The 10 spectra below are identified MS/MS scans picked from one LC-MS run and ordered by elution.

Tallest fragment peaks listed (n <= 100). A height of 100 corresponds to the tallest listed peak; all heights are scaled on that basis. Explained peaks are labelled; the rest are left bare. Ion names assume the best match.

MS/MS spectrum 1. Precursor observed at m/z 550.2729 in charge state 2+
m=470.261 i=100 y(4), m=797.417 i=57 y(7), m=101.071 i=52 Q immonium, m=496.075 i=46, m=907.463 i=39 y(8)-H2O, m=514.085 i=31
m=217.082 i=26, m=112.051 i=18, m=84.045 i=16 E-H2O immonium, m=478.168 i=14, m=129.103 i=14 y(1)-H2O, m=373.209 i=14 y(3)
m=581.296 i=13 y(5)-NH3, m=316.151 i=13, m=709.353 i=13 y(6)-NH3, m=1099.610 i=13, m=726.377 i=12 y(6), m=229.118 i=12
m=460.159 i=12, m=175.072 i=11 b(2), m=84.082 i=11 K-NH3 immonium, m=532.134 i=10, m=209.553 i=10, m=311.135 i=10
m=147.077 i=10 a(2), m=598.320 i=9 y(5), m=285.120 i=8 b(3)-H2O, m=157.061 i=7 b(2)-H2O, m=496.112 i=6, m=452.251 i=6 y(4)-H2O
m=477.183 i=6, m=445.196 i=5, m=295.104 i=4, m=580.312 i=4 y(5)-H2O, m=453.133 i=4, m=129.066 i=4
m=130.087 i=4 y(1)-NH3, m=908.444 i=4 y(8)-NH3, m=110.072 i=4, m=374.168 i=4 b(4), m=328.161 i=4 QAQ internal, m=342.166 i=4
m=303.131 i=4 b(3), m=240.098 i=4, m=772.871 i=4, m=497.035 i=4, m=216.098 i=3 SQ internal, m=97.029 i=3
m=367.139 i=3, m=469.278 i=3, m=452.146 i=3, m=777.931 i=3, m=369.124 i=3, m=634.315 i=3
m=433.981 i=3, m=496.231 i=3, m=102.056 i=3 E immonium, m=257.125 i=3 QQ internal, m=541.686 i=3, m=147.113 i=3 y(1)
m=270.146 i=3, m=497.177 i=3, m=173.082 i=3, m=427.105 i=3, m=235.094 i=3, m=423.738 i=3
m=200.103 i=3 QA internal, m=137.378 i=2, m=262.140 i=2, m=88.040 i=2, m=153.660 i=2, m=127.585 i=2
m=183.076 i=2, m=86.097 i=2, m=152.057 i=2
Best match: SSQAQQPPEK
Confidence: 99%
Theoretical neutral mass: 1098.5306 Da
Backbone bonds with an ion: 7 of 9
Organism: Homo sapiens
Neutral mass: 1098.531 Da
Residues whose order the peaks leave open: P8-E9

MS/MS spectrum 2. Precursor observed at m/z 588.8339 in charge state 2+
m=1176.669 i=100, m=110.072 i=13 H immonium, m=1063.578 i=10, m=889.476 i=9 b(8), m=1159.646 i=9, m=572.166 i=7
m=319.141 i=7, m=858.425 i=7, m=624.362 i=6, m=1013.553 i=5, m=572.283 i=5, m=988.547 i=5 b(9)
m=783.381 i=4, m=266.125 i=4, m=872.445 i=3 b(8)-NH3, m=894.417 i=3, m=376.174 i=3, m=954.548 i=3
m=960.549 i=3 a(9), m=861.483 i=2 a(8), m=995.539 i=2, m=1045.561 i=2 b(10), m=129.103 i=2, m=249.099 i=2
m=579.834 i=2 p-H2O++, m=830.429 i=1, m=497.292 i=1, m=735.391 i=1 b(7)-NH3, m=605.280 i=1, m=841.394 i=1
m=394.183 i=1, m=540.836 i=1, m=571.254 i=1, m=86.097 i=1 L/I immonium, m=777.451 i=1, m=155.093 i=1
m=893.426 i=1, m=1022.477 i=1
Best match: RPRPSSAHVGL
Confidence: 90%
Theoretical neutral mass: 1175.6523 Da
Backbone bonds with an ion: 3 of 10
Organism: Homo sapiens
Neutral mass: 1175.653 Da
Residues whose order the peaks leave open: R1-H8
Likely also present: HQQPNPGVHY [z=2] - b(2) at 266.13 | y(2) at 319.14 | b(3) at 394.18 | y(5) at 572.28 | b(5) at 605.28 | y(7) at 783.38 | b(8) at 858.43

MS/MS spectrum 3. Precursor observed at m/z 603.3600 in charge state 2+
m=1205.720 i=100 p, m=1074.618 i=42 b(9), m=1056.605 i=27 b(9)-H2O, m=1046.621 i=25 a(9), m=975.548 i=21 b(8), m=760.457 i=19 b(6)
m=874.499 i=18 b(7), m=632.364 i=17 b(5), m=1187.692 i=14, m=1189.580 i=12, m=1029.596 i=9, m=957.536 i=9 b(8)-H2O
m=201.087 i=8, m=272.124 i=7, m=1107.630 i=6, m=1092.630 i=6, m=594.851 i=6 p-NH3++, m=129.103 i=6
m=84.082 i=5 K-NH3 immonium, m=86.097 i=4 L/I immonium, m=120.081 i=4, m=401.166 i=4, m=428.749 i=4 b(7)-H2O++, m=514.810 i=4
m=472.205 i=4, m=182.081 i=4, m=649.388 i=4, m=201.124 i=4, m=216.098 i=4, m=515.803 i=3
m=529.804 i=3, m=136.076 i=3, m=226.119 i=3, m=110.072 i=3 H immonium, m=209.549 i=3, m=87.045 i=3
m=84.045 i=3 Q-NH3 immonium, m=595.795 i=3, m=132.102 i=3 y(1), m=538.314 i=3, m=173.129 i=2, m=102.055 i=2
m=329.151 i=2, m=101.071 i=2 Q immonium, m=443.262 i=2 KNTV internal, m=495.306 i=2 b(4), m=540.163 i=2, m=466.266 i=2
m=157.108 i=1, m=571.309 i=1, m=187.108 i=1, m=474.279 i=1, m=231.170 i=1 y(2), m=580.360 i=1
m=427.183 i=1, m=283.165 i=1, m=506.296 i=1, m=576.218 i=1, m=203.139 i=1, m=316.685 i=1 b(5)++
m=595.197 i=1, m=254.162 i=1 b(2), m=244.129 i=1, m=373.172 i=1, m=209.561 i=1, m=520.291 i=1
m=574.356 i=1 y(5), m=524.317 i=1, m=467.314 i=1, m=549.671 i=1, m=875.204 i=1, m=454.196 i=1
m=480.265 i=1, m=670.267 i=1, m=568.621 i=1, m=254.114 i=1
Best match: RPQLHKNTVL
Confidence: 99%
Theoretical neutral mass: 1204.7040 Da
Backbone bonds with an ion: 7 of 9
Organism: Homo sapiens
Neutral mass: 1204.705 Da
Residues whose order the peaks leave open: R1-P2, Q3-L4

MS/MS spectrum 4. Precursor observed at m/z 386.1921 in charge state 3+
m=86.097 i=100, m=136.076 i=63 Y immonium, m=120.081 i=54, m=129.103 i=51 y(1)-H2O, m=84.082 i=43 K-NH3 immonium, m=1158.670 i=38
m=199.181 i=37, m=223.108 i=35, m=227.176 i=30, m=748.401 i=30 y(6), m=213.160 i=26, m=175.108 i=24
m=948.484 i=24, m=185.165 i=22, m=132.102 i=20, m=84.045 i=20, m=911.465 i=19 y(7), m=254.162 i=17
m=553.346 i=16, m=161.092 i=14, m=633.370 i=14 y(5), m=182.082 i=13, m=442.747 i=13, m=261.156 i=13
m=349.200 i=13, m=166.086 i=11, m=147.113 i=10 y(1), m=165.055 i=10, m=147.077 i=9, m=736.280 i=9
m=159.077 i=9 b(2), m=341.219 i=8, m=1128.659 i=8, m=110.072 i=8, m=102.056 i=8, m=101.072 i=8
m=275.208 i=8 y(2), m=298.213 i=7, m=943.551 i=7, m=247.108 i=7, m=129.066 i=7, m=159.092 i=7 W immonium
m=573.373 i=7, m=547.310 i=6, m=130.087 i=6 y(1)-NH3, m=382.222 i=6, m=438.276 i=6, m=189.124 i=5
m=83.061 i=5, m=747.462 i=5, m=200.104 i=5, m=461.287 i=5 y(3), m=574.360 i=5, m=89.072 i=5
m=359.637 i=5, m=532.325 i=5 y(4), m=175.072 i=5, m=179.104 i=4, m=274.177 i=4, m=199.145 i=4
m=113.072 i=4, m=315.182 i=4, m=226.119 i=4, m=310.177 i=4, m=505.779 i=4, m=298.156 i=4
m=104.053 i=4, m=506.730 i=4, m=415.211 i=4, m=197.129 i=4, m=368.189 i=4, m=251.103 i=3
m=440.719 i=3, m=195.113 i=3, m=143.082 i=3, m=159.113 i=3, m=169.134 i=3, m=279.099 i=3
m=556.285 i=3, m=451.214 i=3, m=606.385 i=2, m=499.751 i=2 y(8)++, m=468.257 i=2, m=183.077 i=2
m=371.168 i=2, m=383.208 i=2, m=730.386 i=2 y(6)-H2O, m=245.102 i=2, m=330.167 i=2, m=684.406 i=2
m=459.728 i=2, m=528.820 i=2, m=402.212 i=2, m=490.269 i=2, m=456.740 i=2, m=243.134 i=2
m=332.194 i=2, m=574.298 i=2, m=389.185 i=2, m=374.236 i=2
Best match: ASSYDTAWKK
Confidence: 99%
Theoretical neutral mass: 1155.5560 Da
Backbone bonds with an ion: 8 of 9
Organism: Homo sapiens
Neutral mass: 1155.554 Da
Residues whose order the peaks leave open: A1-S2

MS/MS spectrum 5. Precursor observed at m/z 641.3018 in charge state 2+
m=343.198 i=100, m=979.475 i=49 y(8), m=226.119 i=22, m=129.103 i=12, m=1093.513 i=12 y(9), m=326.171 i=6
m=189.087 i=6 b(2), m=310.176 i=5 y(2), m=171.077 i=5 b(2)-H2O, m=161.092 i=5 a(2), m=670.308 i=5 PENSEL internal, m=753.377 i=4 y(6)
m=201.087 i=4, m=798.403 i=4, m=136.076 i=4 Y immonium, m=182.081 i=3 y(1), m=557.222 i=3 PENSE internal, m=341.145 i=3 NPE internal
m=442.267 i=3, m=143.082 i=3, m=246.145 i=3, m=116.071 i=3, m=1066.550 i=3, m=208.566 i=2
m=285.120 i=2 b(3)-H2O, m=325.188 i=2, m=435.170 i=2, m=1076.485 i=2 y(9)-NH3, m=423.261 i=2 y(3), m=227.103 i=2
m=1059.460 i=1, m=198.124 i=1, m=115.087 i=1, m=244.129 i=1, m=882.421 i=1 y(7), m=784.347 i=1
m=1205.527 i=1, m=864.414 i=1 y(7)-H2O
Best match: STNPENSELKY
Confidence: 99%
Theoretical neutral mass: 1280.5885 Da
Backbone bonds with an ion: 7 of 10
Organism: Homo sapiens
Neutral mass: 1280.589 Da
Residues whose order the peaks leave open: S1-T2, N6-E8

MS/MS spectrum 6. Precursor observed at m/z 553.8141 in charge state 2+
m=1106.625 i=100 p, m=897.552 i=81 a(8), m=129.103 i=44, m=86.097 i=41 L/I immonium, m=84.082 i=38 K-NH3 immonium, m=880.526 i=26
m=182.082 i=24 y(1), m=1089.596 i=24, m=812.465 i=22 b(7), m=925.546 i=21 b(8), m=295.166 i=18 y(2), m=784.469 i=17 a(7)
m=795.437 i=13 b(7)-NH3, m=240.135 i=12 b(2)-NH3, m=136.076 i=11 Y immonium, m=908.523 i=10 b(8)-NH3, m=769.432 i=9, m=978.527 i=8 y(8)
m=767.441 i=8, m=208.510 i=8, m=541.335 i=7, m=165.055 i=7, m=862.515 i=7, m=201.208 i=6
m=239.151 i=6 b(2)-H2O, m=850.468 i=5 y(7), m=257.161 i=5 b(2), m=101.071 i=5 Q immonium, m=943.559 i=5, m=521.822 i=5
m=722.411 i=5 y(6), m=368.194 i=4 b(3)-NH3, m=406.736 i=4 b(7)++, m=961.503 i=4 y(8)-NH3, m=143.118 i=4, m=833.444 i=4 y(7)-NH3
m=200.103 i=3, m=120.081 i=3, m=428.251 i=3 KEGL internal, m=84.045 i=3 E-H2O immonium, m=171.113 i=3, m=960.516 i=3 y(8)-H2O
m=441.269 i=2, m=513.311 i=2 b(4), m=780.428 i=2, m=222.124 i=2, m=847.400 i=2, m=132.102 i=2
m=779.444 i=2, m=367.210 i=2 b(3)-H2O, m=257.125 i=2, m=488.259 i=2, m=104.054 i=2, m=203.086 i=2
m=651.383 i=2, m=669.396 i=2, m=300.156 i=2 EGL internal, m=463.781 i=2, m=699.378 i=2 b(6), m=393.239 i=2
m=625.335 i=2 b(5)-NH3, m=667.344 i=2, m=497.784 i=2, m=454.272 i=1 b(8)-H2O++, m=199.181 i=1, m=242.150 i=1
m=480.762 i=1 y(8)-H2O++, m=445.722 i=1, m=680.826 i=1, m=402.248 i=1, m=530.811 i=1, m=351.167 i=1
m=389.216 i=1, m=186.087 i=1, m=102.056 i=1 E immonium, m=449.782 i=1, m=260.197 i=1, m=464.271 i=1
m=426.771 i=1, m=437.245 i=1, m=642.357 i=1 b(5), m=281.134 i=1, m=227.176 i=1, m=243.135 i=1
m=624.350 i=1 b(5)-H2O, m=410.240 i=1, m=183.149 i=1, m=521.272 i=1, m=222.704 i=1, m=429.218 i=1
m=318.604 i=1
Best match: KQQKEGLLY
Confidence: 99%
Theoretical neutral mass: 1105.6132 Da
Backbone bonds with an ion: 8 of 8
Organism: Homo sapiens
Neutral mass: 1105.614 Da
Residues whose order the peaks leave open: none

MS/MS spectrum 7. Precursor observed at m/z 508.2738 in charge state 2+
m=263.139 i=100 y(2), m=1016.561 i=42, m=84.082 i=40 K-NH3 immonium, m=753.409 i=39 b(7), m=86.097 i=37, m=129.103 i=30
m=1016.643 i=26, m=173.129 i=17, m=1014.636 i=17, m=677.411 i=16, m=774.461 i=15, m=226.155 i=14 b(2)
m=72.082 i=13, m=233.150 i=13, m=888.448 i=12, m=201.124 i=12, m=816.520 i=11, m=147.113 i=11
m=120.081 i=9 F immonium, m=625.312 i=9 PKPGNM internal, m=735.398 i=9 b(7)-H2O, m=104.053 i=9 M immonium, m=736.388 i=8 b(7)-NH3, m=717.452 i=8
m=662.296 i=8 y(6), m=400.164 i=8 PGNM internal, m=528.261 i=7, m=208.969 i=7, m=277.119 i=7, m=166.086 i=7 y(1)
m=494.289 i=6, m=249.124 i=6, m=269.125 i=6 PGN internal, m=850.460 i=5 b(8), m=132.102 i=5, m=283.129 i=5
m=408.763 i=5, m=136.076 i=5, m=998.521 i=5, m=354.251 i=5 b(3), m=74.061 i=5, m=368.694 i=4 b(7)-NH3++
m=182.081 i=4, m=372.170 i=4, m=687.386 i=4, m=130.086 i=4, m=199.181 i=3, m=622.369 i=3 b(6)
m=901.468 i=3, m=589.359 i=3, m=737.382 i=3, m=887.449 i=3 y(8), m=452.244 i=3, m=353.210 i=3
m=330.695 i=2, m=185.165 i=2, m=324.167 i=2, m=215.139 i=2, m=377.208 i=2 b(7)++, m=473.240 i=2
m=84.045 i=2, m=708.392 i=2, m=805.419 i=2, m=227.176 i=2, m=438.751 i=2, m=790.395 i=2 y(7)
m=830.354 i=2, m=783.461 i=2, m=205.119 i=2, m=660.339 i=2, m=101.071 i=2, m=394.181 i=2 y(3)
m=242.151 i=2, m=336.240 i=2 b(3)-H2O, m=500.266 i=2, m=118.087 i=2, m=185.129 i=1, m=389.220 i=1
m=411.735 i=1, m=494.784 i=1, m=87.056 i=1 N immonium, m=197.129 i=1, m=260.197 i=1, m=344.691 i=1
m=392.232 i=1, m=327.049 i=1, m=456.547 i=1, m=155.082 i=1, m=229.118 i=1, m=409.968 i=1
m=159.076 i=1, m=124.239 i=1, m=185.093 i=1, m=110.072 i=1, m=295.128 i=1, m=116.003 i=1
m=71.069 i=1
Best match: KPKPGNMPF
Confidence: 99%
Theoretical neutral mass: 1014.5321 Da
Backbone bonds with an ion: 6 of 8
Organism: Homo sapiens
Neutral mass: 1014.533 Da
Residues whose order the peaks leave open: P4-N6

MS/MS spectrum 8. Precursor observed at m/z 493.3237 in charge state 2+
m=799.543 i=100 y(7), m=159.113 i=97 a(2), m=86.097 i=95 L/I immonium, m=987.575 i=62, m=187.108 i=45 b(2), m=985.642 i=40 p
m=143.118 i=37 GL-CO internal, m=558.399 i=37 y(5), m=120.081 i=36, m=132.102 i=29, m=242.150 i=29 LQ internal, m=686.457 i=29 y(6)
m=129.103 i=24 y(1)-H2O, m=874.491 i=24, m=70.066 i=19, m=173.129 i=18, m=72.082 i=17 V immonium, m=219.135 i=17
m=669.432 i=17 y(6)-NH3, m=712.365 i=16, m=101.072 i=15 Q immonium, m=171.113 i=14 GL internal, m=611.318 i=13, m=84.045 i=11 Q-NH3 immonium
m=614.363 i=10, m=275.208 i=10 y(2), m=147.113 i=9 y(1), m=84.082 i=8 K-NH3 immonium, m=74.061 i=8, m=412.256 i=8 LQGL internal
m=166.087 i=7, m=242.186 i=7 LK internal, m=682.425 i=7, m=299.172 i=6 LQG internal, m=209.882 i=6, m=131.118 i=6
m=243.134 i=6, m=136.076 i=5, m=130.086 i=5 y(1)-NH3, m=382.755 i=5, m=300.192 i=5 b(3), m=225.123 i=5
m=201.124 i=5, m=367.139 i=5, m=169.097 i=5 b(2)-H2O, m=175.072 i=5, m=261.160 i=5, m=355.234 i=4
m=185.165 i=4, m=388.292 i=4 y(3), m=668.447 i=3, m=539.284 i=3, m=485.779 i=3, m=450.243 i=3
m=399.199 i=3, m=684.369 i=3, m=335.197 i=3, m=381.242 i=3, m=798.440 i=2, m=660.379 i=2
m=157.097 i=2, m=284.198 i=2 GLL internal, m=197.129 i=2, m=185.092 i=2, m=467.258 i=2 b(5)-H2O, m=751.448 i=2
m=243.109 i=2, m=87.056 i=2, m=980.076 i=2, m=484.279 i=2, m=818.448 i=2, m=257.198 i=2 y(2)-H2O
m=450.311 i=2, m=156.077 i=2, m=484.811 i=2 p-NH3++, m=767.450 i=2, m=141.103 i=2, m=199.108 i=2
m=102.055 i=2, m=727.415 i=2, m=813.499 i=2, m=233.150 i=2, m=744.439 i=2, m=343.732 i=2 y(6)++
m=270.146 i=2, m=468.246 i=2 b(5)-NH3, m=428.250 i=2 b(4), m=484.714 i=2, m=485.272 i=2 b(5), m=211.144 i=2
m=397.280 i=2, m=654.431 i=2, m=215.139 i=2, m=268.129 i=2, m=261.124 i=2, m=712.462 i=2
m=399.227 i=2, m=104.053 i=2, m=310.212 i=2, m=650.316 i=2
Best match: SVLQGLLKK
Confidence: 99%
Theoretical neutral mass: 984.6332 Da
Backbone bonds with an ion: 7 of 8
Neutral mass: 984.633 Da
Residues whose order the peaks leave open: S1-V2

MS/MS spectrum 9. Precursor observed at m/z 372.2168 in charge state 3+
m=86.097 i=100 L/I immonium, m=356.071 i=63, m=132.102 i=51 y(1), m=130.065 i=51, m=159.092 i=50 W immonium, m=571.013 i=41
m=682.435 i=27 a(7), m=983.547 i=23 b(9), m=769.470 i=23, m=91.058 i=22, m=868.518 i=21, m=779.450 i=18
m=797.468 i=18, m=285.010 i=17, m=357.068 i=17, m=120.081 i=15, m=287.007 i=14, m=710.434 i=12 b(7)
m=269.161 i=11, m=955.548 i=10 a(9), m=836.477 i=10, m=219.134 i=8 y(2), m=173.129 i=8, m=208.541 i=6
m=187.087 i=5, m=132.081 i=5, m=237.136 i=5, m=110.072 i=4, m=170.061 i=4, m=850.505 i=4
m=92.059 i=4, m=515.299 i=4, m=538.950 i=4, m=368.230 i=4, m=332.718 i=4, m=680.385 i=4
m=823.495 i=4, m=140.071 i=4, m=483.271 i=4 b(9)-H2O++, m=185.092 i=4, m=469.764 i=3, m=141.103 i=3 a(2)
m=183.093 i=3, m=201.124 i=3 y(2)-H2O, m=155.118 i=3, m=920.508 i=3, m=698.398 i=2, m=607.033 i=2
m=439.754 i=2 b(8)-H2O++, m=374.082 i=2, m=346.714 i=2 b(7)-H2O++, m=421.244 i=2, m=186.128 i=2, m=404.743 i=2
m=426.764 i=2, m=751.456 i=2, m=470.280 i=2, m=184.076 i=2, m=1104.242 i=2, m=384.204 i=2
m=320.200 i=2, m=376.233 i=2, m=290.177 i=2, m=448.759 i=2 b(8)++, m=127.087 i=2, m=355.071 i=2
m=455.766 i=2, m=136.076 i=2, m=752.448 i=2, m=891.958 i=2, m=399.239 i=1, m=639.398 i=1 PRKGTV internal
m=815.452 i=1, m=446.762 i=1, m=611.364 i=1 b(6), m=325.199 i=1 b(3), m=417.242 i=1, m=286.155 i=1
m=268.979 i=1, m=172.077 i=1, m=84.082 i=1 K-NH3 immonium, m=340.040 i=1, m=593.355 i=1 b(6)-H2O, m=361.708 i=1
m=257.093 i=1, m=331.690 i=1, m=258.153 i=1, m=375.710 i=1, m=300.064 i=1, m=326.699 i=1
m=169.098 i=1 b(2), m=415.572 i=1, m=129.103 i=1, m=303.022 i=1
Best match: APRKGTVWSL
Confidence: 99%
Theoretical neutral mass: 1113.6295 Da
Backbone bonds with an ion: 6 of 9
Organism: Homo sapiens
Neutral mass: 1113.629 Da
Residues whose order the peaks leave open: A1-P2, K4-T6

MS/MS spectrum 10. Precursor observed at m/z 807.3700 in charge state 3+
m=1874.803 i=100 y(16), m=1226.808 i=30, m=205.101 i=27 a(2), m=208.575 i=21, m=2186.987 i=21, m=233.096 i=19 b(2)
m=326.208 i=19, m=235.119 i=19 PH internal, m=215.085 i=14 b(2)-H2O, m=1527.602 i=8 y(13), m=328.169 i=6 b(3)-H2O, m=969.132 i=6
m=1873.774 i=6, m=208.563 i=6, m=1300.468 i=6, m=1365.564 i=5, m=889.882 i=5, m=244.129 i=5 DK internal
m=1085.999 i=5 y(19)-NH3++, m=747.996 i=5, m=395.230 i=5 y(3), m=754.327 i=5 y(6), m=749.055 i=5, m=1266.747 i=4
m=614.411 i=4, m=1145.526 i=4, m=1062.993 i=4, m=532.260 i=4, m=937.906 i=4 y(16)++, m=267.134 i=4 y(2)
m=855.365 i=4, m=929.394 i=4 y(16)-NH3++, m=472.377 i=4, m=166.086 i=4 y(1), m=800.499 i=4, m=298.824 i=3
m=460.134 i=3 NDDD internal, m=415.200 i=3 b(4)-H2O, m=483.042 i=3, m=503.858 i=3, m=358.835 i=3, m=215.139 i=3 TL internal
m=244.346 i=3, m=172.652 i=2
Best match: MTLSIPHINLSNDDDDEDKTF
Confidence: 90%
Theoretical neutral mass: 2419.0849 Da
Backbone bonds with an ion: 7 of 20
Organism: Homo sapiens
Neutral mass: 2419.088 Da
Residues whose order the peaks leave open: M1-T2, L3-I5, P6-I8, N9-D15, D16-D18

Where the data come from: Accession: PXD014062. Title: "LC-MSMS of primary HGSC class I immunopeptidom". Sample species: Homo sapiens. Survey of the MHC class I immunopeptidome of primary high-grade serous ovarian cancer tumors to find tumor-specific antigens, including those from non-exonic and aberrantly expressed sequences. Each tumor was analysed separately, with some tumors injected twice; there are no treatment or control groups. Sample conditions: material: ovarian tumor tissue; clinical group: high-grade serous ovarian carcinoma; extract: MHC class I immunoprecipitated peptides (W6/32). Note that the peptides were measured with no protease digestion. These spectra were measured on Q Exactive HF.